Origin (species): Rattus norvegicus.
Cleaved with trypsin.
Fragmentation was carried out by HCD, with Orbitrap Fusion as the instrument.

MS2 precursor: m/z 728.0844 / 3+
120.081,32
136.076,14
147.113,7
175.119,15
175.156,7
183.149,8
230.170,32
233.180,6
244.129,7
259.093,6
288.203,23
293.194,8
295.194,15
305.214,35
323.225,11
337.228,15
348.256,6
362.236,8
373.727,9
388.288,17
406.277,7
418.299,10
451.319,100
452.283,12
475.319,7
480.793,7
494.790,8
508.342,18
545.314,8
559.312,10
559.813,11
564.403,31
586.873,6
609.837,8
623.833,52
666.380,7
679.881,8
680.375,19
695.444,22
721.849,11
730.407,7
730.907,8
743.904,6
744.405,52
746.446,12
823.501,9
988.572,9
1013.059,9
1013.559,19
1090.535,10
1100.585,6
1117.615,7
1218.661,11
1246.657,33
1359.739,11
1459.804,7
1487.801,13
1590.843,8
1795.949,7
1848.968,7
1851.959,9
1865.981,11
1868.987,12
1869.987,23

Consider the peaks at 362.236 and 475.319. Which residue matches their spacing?
The distance between the peaks is 113.083, which fits the residue mass of leucine or isoleucine (L/I), 113.084.

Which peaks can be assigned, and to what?
451.319 y1
564.403 y2
695.444 y3
823.501 y4
362.236 b1
475.319 b2
746.446 b4
373.727 b4(2+)
988.572 b6
494.790 b6(2+)
1117.615 b7
559.312 b7(2+)
1246.657 b8
623.833 b8(2+)
1359.739 b9
680.375 b9(2+)
1487.801 b10
744.405 b10(2+)
1100.585 b7-NH3
1218.661 a8
1459.804 a10
259.093 internal-EE
305.214 tag ion
559.813 b7(2+)+i

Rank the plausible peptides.
#1 [TMTpro]-GLRDLEEEIQMLK[TMTpro] (confidence 99%)

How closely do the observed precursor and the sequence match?
Calculated m/z: 728.0848; error: -0.5 ppm.

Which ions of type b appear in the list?
b1, b2, b4, b6, b7, b8, b9 and b10.